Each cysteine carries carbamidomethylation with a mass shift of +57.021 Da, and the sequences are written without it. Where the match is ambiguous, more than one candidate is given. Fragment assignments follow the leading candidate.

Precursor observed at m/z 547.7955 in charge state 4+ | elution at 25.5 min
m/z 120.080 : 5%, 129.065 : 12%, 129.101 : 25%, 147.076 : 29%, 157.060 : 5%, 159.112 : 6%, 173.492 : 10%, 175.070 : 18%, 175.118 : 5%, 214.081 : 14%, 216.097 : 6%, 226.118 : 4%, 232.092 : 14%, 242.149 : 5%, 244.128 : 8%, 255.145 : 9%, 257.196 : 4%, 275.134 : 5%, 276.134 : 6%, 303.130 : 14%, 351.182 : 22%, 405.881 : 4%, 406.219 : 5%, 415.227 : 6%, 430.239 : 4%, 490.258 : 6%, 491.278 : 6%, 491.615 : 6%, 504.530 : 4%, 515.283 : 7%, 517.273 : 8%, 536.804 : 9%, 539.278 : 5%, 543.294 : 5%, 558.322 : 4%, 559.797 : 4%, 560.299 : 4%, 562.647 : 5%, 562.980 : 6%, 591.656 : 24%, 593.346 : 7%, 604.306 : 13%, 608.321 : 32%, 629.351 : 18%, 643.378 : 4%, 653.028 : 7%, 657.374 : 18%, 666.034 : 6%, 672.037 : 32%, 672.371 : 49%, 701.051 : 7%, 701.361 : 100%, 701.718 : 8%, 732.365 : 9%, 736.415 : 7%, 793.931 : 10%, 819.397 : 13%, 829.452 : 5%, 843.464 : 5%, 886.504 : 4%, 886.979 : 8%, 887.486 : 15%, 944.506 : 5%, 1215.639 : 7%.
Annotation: [(175.118, "y1 +R"), (430.239, "y4 +SAP"), (517.273, "y5 +S"), (604.306, "y6 +S"), (701.361, "y7 +P"), (351.182, "y7^2"), (829.452, "y8 +K"), (415.227, "y8^2"), (559.797, "y11^2 +TST"), (1215.639, "y12 +P"), (608.321, "y12^2"), (405.881, "y12^3"), (672.371, "y13^2 +K"), (736.415, "y14^2 +K"), (491.278, "y14^3"), (793.931, "y15^2 +D"), (843.464, "y16^2 +V"), (562.647, "y16^3"), (886.979, "y17^2 +S"), (591.656, "y17^3"), (629.351, "y18^3 +L"), (653.028, "y19^3 +A"), (672.037, "y20^3 +G"), (701.051, "y21^3 +S"), (175.070, "b2 +SS"), (232.092, "b3 +G"), (303.130, "b4 +A"), (255.145, "y2-NH3"), (406.219, "y8-H2O^2"), (157.060, "b2-H2O"), (214.081, "b3-H2O"), (147.076, "a2"), (275.134, "a4"), (543.294, "precursor-H2O^4"), (129.065, "GA internal"), (216.097, "SGA internal"), (242.149, "GAL internal"), (244.128, "DK internal"), (257.196, "KK internal"), (515.283, "PTSTK internal"), (491.615, "y14^3+i"), (560.299, "y11^2+i"), (562.980, "y16^3+i"), (887.486, "y17^2+i")]
Sequences that fit:
1. SSGALSVDKKPTSTKPSSSAPR 99%
Mods: none | Calculated mass: 2187.1495 Da | Mass error: +1.5 ppm | Intensity explained: 79% | Cleavages seen: 17 of 21 | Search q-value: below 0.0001

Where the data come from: Sample organism: Mus musculus. Proteolysis: trypsin. MS/MS on Orbitrap Fusion Lumos, fragmentation by HCD.